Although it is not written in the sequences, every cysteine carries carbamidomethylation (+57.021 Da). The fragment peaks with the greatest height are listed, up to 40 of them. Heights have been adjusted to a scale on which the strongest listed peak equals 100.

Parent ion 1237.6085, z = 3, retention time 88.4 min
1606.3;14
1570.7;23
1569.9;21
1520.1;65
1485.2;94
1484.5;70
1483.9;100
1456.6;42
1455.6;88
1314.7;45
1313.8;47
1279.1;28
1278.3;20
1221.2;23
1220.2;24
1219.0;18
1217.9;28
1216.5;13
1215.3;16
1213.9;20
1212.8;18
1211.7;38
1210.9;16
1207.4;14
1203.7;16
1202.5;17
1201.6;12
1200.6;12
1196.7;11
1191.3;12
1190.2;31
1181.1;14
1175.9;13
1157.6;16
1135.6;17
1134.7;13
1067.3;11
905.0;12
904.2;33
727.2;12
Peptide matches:
1. GLSDEATAGPSVAGTEFSNIPGLLAIEHELQQDSEK: 90%
PTMs: none; Calculated monoisotopic mass: 3709.7959 Da; Mass error: +2.1 ppm; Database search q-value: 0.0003; Stretches of unproven order: G1-L2, S3-A6, T7-A8, P10-V12, G14-E16, F17-I20, P21-K36
Explained peaks: b8-18 (727.2), y16^2 (904.2), y20^2 (1134.7), y34^3 (1181.1), y21-18^2 (1190.2), y23^2 (1278.3), y24^2 (1313.8), y27^2 (1455.6), y28^2 (1483.9), y30^2 (1569.9)

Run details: The proteins underwent trypsin digestion. Tandem mass spectra were obtained by CID. Expect fragment mass errors of up to 0.5 m/z.